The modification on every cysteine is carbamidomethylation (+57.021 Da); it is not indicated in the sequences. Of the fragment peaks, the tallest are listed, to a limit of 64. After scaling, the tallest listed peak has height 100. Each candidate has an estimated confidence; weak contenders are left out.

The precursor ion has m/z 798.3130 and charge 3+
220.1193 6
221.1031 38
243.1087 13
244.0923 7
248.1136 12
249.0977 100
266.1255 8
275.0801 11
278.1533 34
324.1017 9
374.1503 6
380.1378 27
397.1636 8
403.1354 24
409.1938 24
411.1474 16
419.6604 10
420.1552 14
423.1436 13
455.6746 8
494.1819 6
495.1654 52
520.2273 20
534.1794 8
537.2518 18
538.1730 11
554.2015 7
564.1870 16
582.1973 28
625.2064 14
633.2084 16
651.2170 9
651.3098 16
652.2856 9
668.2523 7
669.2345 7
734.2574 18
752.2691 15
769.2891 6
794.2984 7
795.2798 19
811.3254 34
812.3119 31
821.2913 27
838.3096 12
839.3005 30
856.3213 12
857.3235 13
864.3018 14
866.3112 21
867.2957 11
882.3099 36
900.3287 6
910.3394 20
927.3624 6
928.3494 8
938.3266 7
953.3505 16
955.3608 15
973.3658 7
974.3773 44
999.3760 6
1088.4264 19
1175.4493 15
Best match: QHMDSSTSAAS[Formyl]SSNYCNQMMK
Probability correct: 0.20
Also possible: QHMDSSTSAASS[Formyl]SNYCNQMMK, 0.20
Same sequence; the site is what is uncertain.
Observed mass: 2391.917 Da
Matched peaks for the first candidate: int. NQ (243.1087), b2-H2O (248.1136), b2-NH3 (249.0977), b2 (266.1255), int. CN (275.0801), y2 (278.1533), int. YC (324.1017), int. NQM (374.1503), b3-NH3 (380.1378), b3 (397.1636), y3 (409.1938), b4-H2O (494.1819), b4-NH3 (495.1654), y4-NH3 (520.2273), int. CNQM (534.1794), y4 (537.2518), b5-NH3 (582.1973), b6-H2O (668.2523), b6-NH3 (669.2345), b7-H2O (769.2891), y6-NH3 (794.2984), y6 (811.3254), b8-H2O (856.3213), b8-NH3 (857.3235), b9-H2O (927.3624), b9-NH3 (928.3494), y7 (974.3773), b10-NH3 (999.3760), y8 (1088.4264), y9 (1175.4493)

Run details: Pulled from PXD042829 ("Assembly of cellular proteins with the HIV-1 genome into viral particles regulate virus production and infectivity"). The sample under study is from Homo sapiens. Experimental condition: strain: SupT1; material: virion RNA interactome capture eluate (oligo(dT) capture of purified viral particles). Proteolytic enzyme: trypsin. These spectra were measured on Q Exactive. Fragment peaks have been charge-reduced to 1+ wherever their charge could be determined.